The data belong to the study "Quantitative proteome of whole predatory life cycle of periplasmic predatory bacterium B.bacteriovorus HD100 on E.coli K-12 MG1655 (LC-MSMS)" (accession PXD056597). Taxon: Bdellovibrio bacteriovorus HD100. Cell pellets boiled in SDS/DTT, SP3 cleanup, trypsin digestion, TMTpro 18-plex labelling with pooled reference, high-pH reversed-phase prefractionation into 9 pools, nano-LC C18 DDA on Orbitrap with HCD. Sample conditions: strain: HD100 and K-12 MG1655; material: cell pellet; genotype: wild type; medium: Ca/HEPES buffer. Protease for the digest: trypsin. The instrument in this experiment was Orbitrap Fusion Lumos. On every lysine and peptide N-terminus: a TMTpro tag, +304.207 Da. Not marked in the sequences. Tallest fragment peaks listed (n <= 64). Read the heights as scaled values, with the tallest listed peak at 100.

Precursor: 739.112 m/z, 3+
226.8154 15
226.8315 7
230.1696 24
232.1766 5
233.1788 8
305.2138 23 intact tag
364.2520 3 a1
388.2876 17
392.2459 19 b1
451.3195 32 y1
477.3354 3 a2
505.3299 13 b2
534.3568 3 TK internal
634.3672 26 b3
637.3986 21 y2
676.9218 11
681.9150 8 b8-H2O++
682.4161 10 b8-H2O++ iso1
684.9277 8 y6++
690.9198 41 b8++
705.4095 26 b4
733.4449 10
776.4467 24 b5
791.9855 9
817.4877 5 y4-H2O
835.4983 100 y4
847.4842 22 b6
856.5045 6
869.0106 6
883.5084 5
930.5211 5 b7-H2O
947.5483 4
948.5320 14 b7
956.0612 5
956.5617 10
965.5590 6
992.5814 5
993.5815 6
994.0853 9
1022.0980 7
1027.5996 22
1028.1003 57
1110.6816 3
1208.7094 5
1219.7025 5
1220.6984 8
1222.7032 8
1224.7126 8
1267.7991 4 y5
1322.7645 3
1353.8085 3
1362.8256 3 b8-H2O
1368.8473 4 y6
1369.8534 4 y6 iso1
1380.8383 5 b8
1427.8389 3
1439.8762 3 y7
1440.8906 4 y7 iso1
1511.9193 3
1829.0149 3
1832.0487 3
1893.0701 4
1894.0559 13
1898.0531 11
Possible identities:
#1 SLEAAATKPTWK, probability 0.99
Monoisotopic mass: 2214.3194 Da | Taxon: Bdellovibrio bacteriovorus | Neutral mass: 2214.314 Da